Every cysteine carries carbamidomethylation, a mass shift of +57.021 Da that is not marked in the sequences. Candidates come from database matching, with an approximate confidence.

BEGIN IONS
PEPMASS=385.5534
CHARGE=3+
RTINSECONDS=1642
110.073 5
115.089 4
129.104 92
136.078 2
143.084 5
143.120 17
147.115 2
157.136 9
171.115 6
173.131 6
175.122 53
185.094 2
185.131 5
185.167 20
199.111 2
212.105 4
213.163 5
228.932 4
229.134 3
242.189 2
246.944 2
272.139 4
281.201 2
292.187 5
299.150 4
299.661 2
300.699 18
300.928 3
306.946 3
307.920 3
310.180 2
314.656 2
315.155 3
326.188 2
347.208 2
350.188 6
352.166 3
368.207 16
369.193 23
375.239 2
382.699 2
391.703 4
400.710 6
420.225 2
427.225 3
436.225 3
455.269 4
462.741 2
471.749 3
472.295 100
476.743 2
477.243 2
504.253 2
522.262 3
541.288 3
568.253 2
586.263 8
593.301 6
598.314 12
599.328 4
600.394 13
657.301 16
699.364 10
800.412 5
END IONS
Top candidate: IVAATTGGHTAR - 99%
Calculated monoisotopic mass: 1153.6204 Da; Precursor error: +15.6 ppm; Explained intensity: 25%; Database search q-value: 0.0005; Source protein: Pyruvate kinase (pyk, A0A1D2LXA8); Precursor neutral mass: 1153.638 Da; Peptide ends: one end was not made by the enzyme
Explained peaks:
- 175.122: y1
- 347.208: y3
- 541.288: y5
- 598.314: y6
- 299.661: y6++
- 699.364: y7
- 350.188: y7++
- 800.412: y8
- 400.710: y8++
- 436.225: y9++
- 471.749: y10++
- 213.163: b2
- 229.134: y2-NH3
- 391.703: y8-H2O++
- 427.225: y9-H2O++
- 462.741: y10-H2O++
- 185.167: a2
- 110.073: imm H

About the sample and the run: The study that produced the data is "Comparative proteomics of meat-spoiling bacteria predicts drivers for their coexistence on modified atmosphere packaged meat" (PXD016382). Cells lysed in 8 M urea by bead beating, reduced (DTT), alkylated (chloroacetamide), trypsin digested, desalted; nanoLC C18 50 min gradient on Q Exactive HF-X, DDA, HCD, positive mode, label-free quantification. Sample details: material: bacterial cells; medium: meat simulation medium; time: exponential growth phase. Cleavage enzyme: trypsin. The instrument in this experiment was Q Exactive HF-X; ions were fragmented by HCD.